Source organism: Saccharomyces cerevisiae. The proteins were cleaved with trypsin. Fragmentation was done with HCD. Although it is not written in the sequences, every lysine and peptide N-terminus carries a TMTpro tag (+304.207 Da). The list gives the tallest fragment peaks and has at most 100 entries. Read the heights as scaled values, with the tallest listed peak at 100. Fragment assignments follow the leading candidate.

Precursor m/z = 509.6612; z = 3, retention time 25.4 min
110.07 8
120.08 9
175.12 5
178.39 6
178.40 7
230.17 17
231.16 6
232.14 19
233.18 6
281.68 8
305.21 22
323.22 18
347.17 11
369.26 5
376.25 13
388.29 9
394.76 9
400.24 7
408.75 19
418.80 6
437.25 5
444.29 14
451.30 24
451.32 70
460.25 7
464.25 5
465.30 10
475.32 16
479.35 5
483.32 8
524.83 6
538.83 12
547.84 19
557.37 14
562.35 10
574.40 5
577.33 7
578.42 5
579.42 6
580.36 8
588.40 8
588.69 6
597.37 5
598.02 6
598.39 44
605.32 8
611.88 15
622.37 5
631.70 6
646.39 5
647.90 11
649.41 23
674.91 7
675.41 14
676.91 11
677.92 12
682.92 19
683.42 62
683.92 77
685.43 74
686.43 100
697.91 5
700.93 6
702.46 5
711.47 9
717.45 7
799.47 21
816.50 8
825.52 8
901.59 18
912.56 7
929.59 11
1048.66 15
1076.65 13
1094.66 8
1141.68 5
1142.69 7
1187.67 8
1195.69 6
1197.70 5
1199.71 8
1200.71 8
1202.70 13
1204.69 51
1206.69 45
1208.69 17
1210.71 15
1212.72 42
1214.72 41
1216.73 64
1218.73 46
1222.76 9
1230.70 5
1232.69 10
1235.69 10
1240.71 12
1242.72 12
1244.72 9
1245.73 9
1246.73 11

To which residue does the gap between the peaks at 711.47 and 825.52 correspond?
Difference 114.05, in line with asparagine (N) (residue mass 114.04).

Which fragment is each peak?
120.08: imm. F
231.16: b1++
305.21: cleaved tag
400.24: b4-NH3++
408.75: b4++
451.32: y1
465.30: b5++
538.83: b6++
557.37: b2-NH3
574.40: b2
598.39: y2
685.43: b3-NH3
702.46: b3
711.47: y3
799.47: b4-NH3
816.50: b4
825.52: y4
901.59: a5
912.56: b5-NH3
929.59: b5
1048.66: a6
1076.65: b6

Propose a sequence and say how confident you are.
RLQNIFK
Reliability: 0.99

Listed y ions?
y1, y2, y3 and y4.